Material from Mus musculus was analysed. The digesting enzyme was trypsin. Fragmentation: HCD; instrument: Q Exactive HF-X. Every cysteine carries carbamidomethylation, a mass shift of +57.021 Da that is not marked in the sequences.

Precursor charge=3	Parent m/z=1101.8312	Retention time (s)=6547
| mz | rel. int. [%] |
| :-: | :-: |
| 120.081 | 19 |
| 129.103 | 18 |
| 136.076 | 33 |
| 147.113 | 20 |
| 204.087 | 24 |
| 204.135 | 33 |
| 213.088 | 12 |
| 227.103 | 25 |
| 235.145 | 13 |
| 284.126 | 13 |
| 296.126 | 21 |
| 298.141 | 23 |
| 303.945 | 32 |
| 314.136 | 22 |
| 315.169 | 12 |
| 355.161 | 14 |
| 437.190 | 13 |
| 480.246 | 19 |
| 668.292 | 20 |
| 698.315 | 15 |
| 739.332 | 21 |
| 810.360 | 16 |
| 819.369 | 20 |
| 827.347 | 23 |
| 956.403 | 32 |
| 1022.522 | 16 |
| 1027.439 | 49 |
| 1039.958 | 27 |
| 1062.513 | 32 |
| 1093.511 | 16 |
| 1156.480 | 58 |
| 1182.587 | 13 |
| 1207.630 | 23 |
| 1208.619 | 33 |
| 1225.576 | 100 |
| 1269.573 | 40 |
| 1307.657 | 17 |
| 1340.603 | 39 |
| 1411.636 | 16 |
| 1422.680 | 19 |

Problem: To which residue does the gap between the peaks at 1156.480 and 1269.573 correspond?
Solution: Subtraction gives 113.093, which matches the residue mass of leucine or isoleucine (L/I) (113.084).

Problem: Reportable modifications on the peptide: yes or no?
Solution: Yes. Present: dioxidation on W25.

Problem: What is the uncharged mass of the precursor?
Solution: 3302.472 Da. Working: subtract the proton mass 1.00728 from the m/z, then multiply by 3.

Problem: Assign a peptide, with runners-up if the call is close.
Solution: KSDLFQDDLYPDTAGPEAALEAEEW(diox)FEGK (0.90)

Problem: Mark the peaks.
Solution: 147.11 y(1), 204.14 y(2), 480.25 y(4), 698.32 y(5), 956.40 y(7), 1027.44 y(8), 1156.48 y(9), 1269.57 y(10), 1340.60 y(11), 1411.64 y(12), 819.37 y(14)++, 1039.96 y(19)++, 1062.51 b(9), 1225.58 b(10), 129.10 y(1)-H2O, 315.17 y(3)-H2O, 810.36 y(14)-H2O++, 314.14 b(3)-NH3, 213.09 int(PD), 227.10 int(PE), 284.13 int(GPE), 298.14 int(PEA), 355.16 int(AGPE), 120.08 imm. F, 136.08 imm. Y

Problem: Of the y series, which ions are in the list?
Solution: y1, y2, y4, y5, y7, y8, y9, y10, y11, y12, y14 and y19.

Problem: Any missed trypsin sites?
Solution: 1 left uncut: after K1.